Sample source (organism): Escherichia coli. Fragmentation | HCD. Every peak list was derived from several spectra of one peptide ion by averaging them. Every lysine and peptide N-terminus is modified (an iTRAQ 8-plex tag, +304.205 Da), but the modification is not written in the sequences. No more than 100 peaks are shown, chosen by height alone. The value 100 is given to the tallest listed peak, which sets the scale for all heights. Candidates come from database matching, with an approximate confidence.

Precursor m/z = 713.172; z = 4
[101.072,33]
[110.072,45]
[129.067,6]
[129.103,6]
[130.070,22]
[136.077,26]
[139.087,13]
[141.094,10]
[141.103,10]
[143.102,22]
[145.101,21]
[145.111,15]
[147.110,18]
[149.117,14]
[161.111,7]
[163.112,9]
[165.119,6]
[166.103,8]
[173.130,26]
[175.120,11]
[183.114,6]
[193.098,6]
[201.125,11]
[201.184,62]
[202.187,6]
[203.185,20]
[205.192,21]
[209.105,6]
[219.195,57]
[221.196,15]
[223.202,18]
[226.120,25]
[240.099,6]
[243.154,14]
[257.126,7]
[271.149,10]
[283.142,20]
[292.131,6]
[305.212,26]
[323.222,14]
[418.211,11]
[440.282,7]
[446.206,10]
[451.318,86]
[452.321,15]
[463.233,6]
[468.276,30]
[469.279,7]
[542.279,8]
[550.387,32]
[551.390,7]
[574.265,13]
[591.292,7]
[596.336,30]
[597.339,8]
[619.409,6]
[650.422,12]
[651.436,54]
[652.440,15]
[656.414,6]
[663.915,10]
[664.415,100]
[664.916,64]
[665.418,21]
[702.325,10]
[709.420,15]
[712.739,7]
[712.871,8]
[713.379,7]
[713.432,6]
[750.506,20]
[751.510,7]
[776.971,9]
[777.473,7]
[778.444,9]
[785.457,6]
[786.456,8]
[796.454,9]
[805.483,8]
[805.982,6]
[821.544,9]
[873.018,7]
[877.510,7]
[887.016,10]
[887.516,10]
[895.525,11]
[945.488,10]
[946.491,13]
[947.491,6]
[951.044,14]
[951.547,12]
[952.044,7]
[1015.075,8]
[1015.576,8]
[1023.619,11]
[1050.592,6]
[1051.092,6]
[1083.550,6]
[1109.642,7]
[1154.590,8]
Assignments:
451.318: y1+
550.387: y2+
651.436: y3+
750.506: y4+
821.544: y5+
468.276: b1+
596.336: b2+
709.420: b3+
796.454: b4+
895.525: b5+
664.415: b6++
776.971: b8++
805.483: b9++
887.016: b10++
951.044: b11++
1015.075: b12++
1050.592: b13++
778.444: b4-H2O+
877.510: b5-H2O+
440.282: a1+
283.142: internal PQG
446.206: internal PQGY
574.265: internal PQGYQ
619.409: internal SVK
702.325: internal PQGYQQ
101.072: imm. Q
136.077: imm. Y
305.212: whole tag
452.321: y1+ isotope
469.279: b1+ isotope
551.390: y2+ isotope
597.339: b2+ isotope
652.440: y3+ isotope
664.916: b6++ isotope
665.418: b6++ 2nd isotope
751.510: y4+ isotope
777.473: b8++ isotope
805.982: b9++ isotope
887.516: b10++ isotope
951.547: b11++ isotope
952.044: b11++ 2nd isotope
1015.576: b12++ isotope
1051.092: b13++ isotope
Match: YQISVKPQGYQQAVTVK
How sure: 99%
Other candidates: none found
Chemical formula: C109[13C]21H213N32[15N]3O35 | Monoisotopic mass: 2848.6579 Da | Cleavages seen: 15 of 16 | Protein: Outer membrane protein assembly factor BamC (bamC, P0A903) | Protein's organism: Escherichia coli | Stretches of unproven order: P7-Q8